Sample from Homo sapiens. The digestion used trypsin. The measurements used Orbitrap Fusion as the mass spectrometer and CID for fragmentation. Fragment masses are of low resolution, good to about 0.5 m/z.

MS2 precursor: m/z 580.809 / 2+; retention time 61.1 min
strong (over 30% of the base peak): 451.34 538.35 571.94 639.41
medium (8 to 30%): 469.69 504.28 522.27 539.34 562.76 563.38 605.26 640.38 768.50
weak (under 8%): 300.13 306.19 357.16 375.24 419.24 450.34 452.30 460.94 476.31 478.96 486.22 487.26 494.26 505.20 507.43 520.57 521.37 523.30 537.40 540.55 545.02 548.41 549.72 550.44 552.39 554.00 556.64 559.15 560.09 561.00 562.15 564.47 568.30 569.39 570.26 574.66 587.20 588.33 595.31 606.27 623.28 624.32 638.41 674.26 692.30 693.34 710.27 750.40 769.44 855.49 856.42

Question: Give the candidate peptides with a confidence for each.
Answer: FGTSETSK(tmtpro) [confident, 99%]

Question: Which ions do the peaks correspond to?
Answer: 306.19 b3; 375.24 b4-H2O; 451.34 y1; 452.30 y1+i; 469.69 y6-H2O^2; 504.28 b5-H2O; 505.20 b5-H2O+i; 522.27 b5; 523.30 b5+i; 538.35 y2; 539.34 y2+i; 571.94 p-H2O^2; 605.26 b6-H2O; 606.27 b6-H2O+i; 623.28 b6; 624.32 b6+i; 639.41 y3; 640.38 y3+i; 692.30 b7-H2O; 693.34 b7-H2O+i; 710.27 b7; 750.40 y4-H2O; 768.50 y4; 769.44 y4+i; 855.49 y5; 856.42 y5+i

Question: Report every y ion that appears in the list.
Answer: y1, y2, y3, y4 and y5.

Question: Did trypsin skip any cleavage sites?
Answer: None.

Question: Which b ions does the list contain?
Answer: b3, b5, b6 and b7.